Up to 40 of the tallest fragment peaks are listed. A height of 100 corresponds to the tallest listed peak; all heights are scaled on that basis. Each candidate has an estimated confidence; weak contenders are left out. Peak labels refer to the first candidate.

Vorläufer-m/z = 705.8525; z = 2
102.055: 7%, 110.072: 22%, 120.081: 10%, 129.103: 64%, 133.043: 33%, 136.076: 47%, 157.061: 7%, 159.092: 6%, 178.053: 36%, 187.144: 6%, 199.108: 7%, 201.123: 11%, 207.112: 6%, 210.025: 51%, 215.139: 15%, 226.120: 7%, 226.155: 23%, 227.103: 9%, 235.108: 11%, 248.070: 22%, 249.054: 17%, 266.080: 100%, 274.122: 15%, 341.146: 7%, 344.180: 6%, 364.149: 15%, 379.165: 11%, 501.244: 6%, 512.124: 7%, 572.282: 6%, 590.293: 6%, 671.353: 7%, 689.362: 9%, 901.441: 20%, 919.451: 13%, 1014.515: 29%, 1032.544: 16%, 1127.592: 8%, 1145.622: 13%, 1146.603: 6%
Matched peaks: [(266.080, "y(2)"), (133.043, "C(cam) immonium"), (248.070, "y(2)-H2O"), (901.441, "b(8)-H2O"), (1032.544, "b(9)"), (919.451, "b(8)"), (1145.622, "b(10)"), (379.165, "y(3)"), (120.081, "F immonium"), (689.362, "b(6)"), (102.055, "a(1)"), (671.353, "b(6)-H2O"), (501.244, "b(4)-H2O"), (572.282, "b(5)-H2O"), (590.293, "b(5)"), (344.180, "internal ETL")]
Best candidate: ENKFAVETLIC(+57.02)S
Confidence: 0.90
Modified residues: carbamidomethylation on C11
Share of listed intensity explained: 40%
Bond coverage: 5 of 11
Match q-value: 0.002
From protein: Integral membrane protein 2B (ITM2B, Q9Y287)
Protein's organism: Homo sapiens
Neutral mass: 1409.690 Da
Order not shown by the fragments: E1-A5, E7-T8, C11-S12

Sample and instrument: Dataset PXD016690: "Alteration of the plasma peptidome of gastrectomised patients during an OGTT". The biological material was derived from Homo sapiens. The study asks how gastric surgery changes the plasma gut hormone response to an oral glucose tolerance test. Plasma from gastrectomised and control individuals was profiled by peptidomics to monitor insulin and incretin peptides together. No protease digestion was performed before the peptides were measured. The peptides were measured on Q Exactive.